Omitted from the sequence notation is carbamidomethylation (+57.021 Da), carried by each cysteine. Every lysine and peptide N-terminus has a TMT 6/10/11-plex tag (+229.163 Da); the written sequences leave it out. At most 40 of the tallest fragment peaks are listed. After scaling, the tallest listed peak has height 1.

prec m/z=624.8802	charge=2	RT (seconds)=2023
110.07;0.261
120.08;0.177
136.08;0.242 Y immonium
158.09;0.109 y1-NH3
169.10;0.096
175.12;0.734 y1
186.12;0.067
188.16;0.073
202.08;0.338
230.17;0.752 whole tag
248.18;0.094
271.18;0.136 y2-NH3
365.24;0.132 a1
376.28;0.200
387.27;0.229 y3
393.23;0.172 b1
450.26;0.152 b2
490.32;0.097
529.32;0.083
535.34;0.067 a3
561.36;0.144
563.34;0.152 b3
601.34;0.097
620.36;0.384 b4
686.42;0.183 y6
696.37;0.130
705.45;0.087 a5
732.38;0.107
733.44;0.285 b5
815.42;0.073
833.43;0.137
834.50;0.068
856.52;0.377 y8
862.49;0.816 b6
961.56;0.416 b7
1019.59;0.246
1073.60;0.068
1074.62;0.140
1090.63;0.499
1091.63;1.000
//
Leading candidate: YGIGIEVIR, 99%
Modifications: only the fixed ones
Calculated monoisotopic mass: 1247.7441 Da
Explained intensity: 56%
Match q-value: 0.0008
Neutral mass: 1247.746 Da
Residues the ladder does not order: none

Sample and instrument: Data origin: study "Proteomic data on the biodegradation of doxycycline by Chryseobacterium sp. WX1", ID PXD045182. Material from Chryseobacterium sp. P567 was analysed. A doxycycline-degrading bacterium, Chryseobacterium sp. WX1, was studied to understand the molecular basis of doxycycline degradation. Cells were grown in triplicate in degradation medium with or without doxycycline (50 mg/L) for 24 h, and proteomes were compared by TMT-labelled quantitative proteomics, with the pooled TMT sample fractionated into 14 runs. The sample: strain: WX1; material: cells; time: 24 h; medium: doxycycline degradation medium. Enzyme used for proteolysis: trypsin. The peptide ions were fragmented by HCD; the mass spectrometer was Orbitrap Exploris 480.